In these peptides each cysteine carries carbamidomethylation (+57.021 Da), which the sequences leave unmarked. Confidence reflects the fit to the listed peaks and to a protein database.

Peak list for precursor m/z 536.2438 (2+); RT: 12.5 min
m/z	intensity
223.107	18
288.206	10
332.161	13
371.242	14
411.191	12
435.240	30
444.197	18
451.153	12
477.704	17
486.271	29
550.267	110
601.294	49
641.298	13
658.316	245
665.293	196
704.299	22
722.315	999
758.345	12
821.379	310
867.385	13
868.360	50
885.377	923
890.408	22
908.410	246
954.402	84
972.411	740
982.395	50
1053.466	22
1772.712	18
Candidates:
- VSYGDDM[+15.9949]LR - secure, 99%
Mods: oxidation on M7 | Elemental formula: C44H70N12O17S | Theoretical neutral mass: 1070.4703 Da | Bonds covered: 7 of 8 | Neutral mass: 1070.473 Da | Residues the ladder does not order: L8-R9
Fragment assignments:
722.315 → y6
885.377 → y7
972.411 → y8
821.379 → y7-CH4SO
908.410 → y8-CH4SO
658.316 → y6-CH4SO
665.293 → y5
550.267 → y4
954.402 → y8-H2O
868.360 → y7-NH3
601.294 → y5-CH4SO
435.240 → y3
486.271 → y4-CH4SO
704.299 → y6-H2O
477.704 → y8-H2O++
371.242 → y3-CH4SO
332.161 → b3-H2O
288.206 → y2

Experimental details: organism=Phytophthora nicotianae. Experimental condition: material: zoospore flagella membrane fraction; time: zoospore stage; medium: V8 liquid medium, then 2% water agar for 7 days, zoospores released in water; extract: membrane-enriched (Mem-PER), SDS-PAGE gel band in-gel tryptic digest. Proteins were cut into peptides with trypsin. Recorded on timsTOF Pro.